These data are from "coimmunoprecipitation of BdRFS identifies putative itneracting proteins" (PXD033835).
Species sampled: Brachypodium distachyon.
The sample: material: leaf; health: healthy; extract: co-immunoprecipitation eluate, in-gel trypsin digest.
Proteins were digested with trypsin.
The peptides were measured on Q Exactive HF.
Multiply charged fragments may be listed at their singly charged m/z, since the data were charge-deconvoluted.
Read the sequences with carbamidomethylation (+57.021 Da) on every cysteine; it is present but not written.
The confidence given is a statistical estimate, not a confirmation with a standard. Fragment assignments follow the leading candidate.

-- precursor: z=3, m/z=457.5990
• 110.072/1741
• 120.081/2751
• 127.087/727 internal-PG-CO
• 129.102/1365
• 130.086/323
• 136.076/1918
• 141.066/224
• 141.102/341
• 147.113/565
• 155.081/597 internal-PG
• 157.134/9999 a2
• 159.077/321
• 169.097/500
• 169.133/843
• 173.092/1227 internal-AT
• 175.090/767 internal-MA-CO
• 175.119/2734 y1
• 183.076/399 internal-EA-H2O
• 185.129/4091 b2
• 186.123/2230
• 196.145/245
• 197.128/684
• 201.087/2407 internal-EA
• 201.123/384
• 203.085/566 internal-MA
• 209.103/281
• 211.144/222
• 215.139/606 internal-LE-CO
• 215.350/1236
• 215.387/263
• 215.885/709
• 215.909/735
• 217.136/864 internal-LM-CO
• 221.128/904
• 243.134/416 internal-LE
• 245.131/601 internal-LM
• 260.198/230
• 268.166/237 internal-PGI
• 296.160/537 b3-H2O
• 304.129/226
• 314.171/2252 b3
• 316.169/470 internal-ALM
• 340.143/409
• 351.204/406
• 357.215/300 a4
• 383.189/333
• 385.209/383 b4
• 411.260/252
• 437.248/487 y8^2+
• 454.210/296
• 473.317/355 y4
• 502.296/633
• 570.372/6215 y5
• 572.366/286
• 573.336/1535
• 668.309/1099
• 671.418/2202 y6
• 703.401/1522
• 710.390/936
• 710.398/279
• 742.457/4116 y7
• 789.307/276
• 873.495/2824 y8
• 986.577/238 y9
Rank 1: ALEALMATPGIKR [99%]
Modifications: none | Calculated mass: 1369.7752 Da | Precursor mass error: +0.0 ppm | Protein: Elongation factor Tu (LOC100830133, I1IB68) | Species: Brachypodium distachyon